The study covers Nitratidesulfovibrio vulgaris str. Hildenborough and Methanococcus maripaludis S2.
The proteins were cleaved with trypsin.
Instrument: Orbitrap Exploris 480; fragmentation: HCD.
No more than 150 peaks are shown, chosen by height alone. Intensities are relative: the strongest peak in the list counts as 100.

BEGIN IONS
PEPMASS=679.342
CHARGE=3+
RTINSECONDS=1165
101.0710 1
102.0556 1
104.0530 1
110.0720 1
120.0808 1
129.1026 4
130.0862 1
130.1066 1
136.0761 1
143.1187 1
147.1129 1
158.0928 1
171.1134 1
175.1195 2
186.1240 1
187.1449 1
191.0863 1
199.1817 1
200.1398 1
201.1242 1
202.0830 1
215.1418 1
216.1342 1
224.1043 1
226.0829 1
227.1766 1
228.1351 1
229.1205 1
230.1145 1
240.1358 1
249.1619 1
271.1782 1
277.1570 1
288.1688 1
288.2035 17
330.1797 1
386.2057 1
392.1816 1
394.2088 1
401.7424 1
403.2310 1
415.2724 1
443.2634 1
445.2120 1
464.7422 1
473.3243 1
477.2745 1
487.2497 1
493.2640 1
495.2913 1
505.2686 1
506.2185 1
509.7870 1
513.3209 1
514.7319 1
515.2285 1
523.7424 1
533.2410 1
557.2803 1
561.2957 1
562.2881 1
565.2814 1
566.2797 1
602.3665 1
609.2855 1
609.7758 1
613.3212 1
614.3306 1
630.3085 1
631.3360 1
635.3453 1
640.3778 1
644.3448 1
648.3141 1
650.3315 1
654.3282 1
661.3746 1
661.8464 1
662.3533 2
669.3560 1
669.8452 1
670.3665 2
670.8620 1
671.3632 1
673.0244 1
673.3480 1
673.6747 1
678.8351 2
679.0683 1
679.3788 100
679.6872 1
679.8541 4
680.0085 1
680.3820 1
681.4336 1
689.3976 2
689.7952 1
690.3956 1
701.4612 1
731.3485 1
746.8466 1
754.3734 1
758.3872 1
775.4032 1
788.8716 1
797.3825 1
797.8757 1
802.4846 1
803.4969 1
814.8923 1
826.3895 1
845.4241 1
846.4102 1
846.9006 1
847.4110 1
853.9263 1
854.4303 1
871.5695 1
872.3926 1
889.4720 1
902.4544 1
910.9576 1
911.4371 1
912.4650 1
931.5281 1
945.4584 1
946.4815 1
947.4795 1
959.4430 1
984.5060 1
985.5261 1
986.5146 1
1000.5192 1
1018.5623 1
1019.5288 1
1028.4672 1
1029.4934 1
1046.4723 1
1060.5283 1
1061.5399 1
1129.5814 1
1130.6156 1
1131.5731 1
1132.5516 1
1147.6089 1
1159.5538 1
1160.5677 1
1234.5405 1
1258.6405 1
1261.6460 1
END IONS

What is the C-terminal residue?
Lysine [K].

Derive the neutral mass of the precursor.
In daltons, 2035.004, from (m/z − 1.00728) × 3.

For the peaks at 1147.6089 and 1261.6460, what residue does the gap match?
The step is 114.0371; asparagine (N) has residue mass 114.0429 and matches it.

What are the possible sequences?
SKNISNMNESELSELRGK
Confidence: confident

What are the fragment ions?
[(102.0556, "immonium E"), (104.0530, "immonium M"), (129.1026, "y1-18"), (130.0862, "y1-17"), (130.1066, "y1-18 13C"), (147.1129, "y1"), (186.1240, "y2-18"), (216.1342, "b2"), (330.1797, "b3"), (401.7424, "y7^2"), (415.2724, "a4"), (443.2634, "b4"), (445.2120, "b8^2"), (473.3243, "y4"), (509.7870, "y9^2"), (602.3665, "y5"), (631.3360, "y11^2"), (644.3448, "b6"), (650.3315, "y17^3"), (673.3480, "prec-18^3"), (689.3976, "y6"), (690.3956, "y6 13C"), (788.8716, "y14-17^2"), (797.3825, "y14^2"), (802.4846, "y7"), (845.4241, "y15-17^2"), (853.9263, "y15^2"), (854.4303, "y15^2 13C"), (872.3926, "b8-17"), (902.4544, "y16-17^2"), (910.9576, "y16^2"), (931.5281, "y8"), (945.4584, "b17^2"), (1018.5623, "y9"), (1129.5814, "y10-18"), (1147.6089, "y10"), (1234.5405, "b11"), (1261.6460, "y11")]